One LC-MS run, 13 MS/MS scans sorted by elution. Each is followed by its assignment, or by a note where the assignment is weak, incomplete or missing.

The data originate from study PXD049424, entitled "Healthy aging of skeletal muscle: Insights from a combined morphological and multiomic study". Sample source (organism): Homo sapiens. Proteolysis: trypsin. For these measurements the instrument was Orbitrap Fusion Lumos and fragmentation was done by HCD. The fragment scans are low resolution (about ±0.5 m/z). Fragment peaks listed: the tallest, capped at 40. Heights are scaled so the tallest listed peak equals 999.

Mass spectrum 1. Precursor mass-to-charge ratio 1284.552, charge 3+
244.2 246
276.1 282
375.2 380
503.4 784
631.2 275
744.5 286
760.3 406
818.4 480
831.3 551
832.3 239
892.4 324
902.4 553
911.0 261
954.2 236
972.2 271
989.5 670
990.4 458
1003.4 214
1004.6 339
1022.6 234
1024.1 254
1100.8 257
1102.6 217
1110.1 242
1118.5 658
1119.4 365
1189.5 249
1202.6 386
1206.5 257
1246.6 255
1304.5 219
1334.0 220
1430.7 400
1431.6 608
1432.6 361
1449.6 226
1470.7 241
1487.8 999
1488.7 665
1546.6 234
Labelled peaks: y2 276.1, y3 375.2, y5 503.4, y6 631.2, y15^2+ 744.5, y7 760.3, b7-H2O 818.4, y8 831.3, y8 isotope 832.3, y9 902.4, y10 989.5, y10 isotope 990.4, b9-H2O 1003.4, y20^2+ 1022.6, y11 1118.5, y11 isotope 1119.4, b11-NH3 1189.5, b11 1206.5, y12 1246.6, b12-NH3 1304.5, y14 1430.7, b26^2+ 1431.6, b13 1449.6, y15-NH3 or y28-H2O^2+ 1470.7, y15 1487.8, y15 isotope 1488.7
Candidate: ETPWHGQGQGQDQDQDQDQGQGPSQESAAEQGAVEK with an M+1 precursor
Probability: 0.85
PTMs: none; Protein: Synaptophysin-like protein 2 (SYPL2, Q5VXT5); Order not fixed by the main ion series: E1-Q11, D12-Q13, D14-D16, Q17-Q21, P23-S24, G32-A33, E35-K36

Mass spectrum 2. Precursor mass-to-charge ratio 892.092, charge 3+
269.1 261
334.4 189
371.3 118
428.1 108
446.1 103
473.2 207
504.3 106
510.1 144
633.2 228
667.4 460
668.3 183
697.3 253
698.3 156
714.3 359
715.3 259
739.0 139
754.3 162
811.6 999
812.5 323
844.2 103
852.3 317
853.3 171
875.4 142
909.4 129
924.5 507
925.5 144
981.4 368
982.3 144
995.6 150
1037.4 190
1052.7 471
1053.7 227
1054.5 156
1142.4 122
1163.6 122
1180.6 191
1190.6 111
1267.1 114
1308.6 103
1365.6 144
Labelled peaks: y7^2+ 334.4, b5 473.2, y7 667.4, y7 isotope 668.3, b8-NH3 697.3, b8 714.3, b17-H2O^2+ 739.0, y8 754.3, y9 811.6, y9 isotope 812.5, y19^2+ 852.3, y10 924.5, y10 isotope 925.5, y22^2+ 981.4, y11 995.6, y12 1052.7, y12 isotope 1053.7, y13-NH3 1163.6, y13 1180.6, y14 1308.6, y15 1365.6
Candidate: GFPGNP(ox)GAP(ox)GSP(ox)GPAGQQGAIGSP(ox)GPAGPR
Probability: 0.25
Other candidates: GFP(ox)GNPGAP(ox)GSP(ox)GPAGQQGAIGSP(ox)GPAGPR (0.10)

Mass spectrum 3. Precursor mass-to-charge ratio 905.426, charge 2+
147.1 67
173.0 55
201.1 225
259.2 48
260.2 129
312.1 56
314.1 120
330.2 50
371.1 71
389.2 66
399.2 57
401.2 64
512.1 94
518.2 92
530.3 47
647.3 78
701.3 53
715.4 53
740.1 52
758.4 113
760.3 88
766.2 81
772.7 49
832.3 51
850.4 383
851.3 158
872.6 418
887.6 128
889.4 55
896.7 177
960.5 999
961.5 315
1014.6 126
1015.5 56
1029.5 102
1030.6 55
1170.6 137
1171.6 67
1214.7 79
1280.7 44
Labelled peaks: y1 147.1, a2 173.0, b2 201.1, y2 260.2, b3 314.1, y3-H2O 371.1, y3 389.2, b4 401.2, b5-H2O 512.1, y4 518.2, b5 530.3, y5 647.3, b7 715.4, y6 760.3, b8-H2O 832.3, b8 850.4, b8 isotope 851.3, y7 889.4, prec-H2O^2+ 896.7, y8 960.5, y8 isotope 961.5, y11 1280.7
Candidate: AELSEGKC[+31.9898]AELEEELK
Probability: 0.40

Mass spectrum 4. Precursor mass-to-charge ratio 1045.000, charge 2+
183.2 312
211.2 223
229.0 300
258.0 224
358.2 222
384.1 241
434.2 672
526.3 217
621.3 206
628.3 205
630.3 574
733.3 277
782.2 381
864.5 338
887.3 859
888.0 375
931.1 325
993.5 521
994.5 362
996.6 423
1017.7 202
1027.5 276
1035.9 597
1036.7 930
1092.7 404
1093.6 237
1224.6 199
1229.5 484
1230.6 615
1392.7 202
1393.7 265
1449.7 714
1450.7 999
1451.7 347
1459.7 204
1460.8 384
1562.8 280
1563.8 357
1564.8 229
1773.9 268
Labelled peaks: b3-H2O 211.2, b3 229.0, y4 434.2, b6 526.3, b7-H2O 621.3, y6 630.3, y7 733.3, y14^2+ 782.2, y8 864.5, y16^2+ 887.3, y9 993.5, y9 isotope 994.5, b10 996.6, prec-H2O^2+ 1035.9, y10 1092.7, y10 isotope 1093.6, b12 1224.6, y11 1229.5, y12 1392.7, y13 1449.7, y14 1562.8
Candidate: NGGSPIIGYHVEMCPVGTEK with an M+1 precursor
Probability: 0.90
Protein: Titin (TTN, Q8WZ42)

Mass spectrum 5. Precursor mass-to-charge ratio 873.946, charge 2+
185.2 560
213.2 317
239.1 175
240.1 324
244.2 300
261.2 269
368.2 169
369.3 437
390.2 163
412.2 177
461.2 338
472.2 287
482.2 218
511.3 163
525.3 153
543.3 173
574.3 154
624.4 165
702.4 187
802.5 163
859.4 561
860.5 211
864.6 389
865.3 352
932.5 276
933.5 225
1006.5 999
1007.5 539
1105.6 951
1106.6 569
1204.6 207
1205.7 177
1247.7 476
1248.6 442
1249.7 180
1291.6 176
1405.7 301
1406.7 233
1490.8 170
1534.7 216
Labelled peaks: a2 185.2, b2 213.2, y2 244.2, y5 472.2, b6-H2O 525.3, b6 543.3, b7-H2O 624.4, y8 802.5, y9 859.4, y9 isotope 860.5, prec-H2O^2+ 864.6, y10 1006.5, y10 isotope 1007.5, y11 1105.6, y11 isotope 1106.6, y12 1204.6, y12 isotope 1205.7, y13 1291.6, y15 1405.7, y15 isotope 1406.7, y16 1534.7
Candidate: LVEGGSVVFGCQVGGNPK
Probability: 0.90
Protein: Titin (TTN, Q8WZ42)

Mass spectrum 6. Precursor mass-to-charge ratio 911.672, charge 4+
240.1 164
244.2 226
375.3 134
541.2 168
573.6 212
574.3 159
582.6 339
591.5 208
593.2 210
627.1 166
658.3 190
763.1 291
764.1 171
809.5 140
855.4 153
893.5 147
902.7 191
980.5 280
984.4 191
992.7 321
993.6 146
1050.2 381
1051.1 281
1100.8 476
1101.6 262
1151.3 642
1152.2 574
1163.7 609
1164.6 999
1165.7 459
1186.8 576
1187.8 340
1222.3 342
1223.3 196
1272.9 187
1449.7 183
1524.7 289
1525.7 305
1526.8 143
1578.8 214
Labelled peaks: b2-NH3 240.1, b5-H2O 593.2, b9-NH3 980.5, b28^3+ or y18-H2O^2+ 984.4
Candidate: QQEKPEGAETTAATTN[+0.9840]GSLSDPSKEVEYVCELCK
Probability: 0.75
Other candidates: QQEKPEGAETTAATTNGSLSDPSKEVEYVCELCK with an M+1 precursor (0.05)
Protein: LIM and cysteine-rich domains protein 1 (LMCD1, Q9NZU5)

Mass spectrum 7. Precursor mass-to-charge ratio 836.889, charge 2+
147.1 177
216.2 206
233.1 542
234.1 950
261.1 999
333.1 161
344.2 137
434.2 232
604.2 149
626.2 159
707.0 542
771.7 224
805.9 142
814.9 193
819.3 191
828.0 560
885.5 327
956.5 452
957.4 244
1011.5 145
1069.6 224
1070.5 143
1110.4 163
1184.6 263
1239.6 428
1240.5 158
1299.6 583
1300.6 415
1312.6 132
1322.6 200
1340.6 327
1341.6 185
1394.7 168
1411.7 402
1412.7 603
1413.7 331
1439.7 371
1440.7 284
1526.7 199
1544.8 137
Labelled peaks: no ion series assigned
Candidate: unidentified

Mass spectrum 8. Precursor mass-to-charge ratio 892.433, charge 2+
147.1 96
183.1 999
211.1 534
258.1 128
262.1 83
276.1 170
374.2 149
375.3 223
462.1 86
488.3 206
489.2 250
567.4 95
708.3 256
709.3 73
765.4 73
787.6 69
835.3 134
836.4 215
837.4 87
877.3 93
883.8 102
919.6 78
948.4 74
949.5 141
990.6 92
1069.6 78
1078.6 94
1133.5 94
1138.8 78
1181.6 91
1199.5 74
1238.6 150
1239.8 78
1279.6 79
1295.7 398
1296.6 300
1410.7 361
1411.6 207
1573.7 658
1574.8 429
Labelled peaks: y1 147.1, a2 183.1, b2 211.1, y2-H2O 258.1, y2 276.1, b3 374.2, y3 375.3, y4 488.3, b4 489.2, y6 708.3, y6 isotope 709.3, y14^2+ 787.6, b8 835.3, y7 836.4, y7 isotope 837.4, b9 948.4, y8 949.5, y9 1078.6, b11 1133.5, y10 1181.6, y11 1238.6, y11 isotope 1239.8, b12-NH3 1279.6, y12 1295.7, y13 1410.7, y13 isotope 1411.6, y14 1573.7, y14 isotope 1574.8
Candidate: PIYDGGCEIQGYIVEK
Probability: 0.90
Protein: Titin (TTN, Q8WZ42)

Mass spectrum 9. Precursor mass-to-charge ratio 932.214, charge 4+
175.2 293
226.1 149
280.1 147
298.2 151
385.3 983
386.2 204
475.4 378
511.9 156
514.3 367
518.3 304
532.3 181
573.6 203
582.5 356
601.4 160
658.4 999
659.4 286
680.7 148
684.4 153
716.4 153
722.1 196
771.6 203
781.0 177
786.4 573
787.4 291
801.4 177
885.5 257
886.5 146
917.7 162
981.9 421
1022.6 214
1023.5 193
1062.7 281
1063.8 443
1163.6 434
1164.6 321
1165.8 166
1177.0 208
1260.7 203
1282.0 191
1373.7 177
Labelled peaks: no ion series assigned
Candidate: none found

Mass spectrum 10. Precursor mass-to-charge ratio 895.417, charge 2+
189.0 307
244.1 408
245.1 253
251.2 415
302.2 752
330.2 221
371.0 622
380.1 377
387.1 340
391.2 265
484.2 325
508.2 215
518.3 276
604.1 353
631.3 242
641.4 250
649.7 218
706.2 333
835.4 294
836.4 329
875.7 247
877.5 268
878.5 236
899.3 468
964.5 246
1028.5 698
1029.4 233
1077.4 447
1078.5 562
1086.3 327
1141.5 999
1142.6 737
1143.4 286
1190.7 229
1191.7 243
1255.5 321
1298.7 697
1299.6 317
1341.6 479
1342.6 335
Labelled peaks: b2 189.0, y2 244.1, b3 302.2, y3 391.2, a5 508.2, b5-H2O 518.3, b6-H2O 631.3, y5 641.4, y7 899.3, y8 1028.5, y8 isotope 1029.4, y9 1141.5, y9 isotope 1142.6, y11 1341.6, y11 isotope 1342.6
Candidate: MGIFSILEEECM[+15.9949]FPK
Probability: 0.90

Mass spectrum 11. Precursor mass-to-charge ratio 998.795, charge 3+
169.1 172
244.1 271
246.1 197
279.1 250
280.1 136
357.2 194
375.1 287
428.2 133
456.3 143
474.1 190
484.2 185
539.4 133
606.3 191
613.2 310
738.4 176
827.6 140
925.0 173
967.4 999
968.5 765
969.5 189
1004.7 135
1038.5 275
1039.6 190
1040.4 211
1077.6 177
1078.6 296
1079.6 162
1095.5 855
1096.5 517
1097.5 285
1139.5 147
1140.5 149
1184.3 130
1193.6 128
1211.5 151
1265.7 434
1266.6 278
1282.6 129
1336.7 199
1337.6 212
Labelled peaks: b2 244.1, b3 375.1, b4-H2O 456.3, b4 474.1, y9^2+ 484.2, y5 613.2, y9 967.4, y9 isotope 968.5, y10 1038.5, y10 isotope 1039.6, b8 1040.4, y11-NH3 1078.6, y11-NH3 isotope 1079.6, y11 1095.5, y11 isotope 1096.5, b9 1139.5, b10-NH3 1193.6, y13 1265.7, y13 isotope 1266.6, y14 1336.7
Candidate: ENMVYQFQVAAMNMAGLGAPSAVSECFK with an M+1 precursor
Probability: 0.70
Other candidates: ENMVYQ[+0.9840]FQVAAMNMAGLGAPSAVSECFK (0.20)
Protein: Myomesin-1 (MYOM1, P52179)

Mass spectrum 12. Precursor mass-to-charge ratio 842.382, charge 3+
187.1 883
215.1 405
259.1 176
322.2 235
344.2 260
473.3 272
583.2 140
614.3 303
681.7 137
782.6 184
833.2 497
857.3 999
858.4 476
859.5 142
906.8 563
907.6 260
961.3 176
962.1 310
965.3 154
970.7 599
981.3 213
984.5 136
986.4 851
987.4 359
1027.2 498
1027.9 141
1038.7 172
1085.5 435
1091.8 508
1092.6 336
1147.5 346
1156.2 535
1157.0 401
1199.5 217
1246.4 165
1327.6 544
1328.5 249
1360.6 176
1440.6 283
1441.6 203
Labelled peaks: a2 187.1, b2 215.1, y2 322.2, b3 344.2, b4 473.3, y4 614.3, y13^2+ 782.6, y14^2+ 833.2, y7 857.3, y7 isotope 858.4, y15^2+ 906.8, y16^2+ 970.7, y8 986.4, y8 isotope 987.4, y17^2+ 1027.2, y9 1085.5, y18^2+ 1091.8, y19^2+ 1156.2, b11 1327.6, b11 isotope 1328.5, b12 1440.6, b12 isotope 1441.6
Candidate: DVEELQFTVEDLVEGGEYEFR with a sodium ion in place of a proton (+21.982 Da) (unlocalised)
Probability: 0.90
Protein: Titin (TTN, Q8WZ42)

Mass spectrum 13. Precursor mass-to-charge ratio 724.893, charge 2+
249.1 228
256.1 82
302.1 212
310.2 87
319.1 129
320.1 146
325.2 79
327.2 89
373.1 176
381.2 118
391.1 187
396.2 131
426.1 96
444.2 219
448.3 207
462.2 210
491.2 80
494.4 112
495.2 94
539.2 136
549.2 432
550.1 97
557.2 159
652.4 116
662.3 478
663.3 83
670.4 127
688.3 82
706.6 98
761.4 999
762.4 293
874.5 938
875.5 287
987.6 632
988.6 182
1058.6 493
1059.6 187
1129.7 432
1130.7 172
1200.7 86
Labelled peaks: b2 249.1, b3-H2O or y3-NH3 302.1, y3 319.1, b3 320.1, b4-H2O 373.1, y7^2+ 381.2, b4 391.1, b5-H2O 444.2, y4 448.3, b5 462.2, y9^2+ 494.4, y5 549.2, y5 isotope 550.1, b6-H2O 557.2, y6 662.3, y6 isotope 663.3, b7-H2O 670.4, b7 688.3, y7 761.4, y7 isotope 762.4, y8 874.5, y8 isotope 875.5, y9 987.6, y9 isotope 988.6, y10 1058.6, y10 isotope 1059.6, y11 1129.7, y12 1200.7
Candidate: C[+31.9898]LAAALIVLTESGR
Probability: 0.40